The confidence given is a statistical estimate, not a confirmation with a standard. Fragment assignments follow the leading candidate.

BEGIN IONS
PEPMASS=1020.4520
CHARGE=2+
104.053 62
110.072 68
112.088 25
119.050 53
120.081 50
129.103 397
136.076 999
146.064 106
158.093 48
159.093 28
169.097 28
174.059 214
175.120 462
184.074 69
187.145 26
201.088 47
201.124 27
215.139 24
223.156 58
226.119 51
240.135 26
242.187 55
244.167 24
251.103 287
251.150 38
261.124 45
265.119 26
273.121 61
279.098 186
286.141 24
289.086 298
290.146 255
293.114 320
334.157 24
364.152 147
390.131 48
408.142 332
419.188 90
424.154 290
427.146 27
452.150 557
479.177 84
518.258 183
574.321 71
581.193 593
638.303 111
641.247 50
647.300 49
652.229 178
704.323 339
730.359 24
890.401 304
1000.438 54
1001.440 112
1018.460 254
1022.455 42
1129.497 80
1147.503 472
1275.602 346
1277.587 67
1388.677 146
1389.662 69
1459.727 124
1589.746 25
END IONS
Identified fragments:
- 104.053: imm. M
- 112.088: imm. R-NH3
- 136.076: imm. Y
- 146.064: a1
- 158.093: y1-NH3
- 159.093: imm. W
- 174.059: b1
- 175.120: y1
- 201.088: int EA
- 242.187: int LK
- 251.103: int DY-CO
- 265.119: int YE-CO
- 273.121: y2-NH3
- 279.098: int DY
- 286.141: int GEV
- 289.086: b2
- 290.146: y2
- 293.114: int YE
- 364.152: int YEA
- 390.131: int DYE-H2O
- 408.142: int DYE
- 419.188: y3
- 424.154: a3
- 452.150: b3
- 479.177: int DYEA
- 518.258: y4
- 581.193: b4
- 638.303: y10++
- 647.300: y5
- 652.229: b5
- 704.323: y6
- 730.359: y12++
- 890.401: y7
- 1001.440: y8-NH3
- 1018.460: y8
- 1022.455: b8
- 1129.497: y9-H2O
- 1147.503: y9
- 1275.602: y10
- 1388.677: y11
- 1459.727: y12
Rank 1: (ac)-MDYEALKEQWGEVEDR, secure, 99%
PTMs: acetylation on the N-terminus; Calculated mass: 2038.8942 Da; Mass error: -2.3 ppm; Matched intensity: 86%; Cleavages seen: 15 of 15; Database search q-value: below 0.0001; Protein's organism: Neurospora crassa; Residues the ladder does not order: none

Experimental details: Organism: Neurospora crassa. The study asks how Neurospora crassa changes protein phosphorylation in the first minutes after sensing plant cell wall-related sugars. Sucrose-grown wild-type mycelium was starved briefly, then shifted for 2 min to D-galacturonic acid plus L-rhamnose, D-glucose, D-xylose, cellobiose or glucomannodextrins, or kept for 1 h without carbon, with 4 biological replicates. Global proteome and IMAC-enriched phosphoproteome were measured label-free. Experimental condition: strain: FGSC 2489; genotype: wild type; medium: Vogel's salts, pre-grown on 2% sucrose; treatment: D-xylose; dose: 2 mM; time: 2 minute. enzyme=trypsin. What were the spectra measured on? Q Exactive.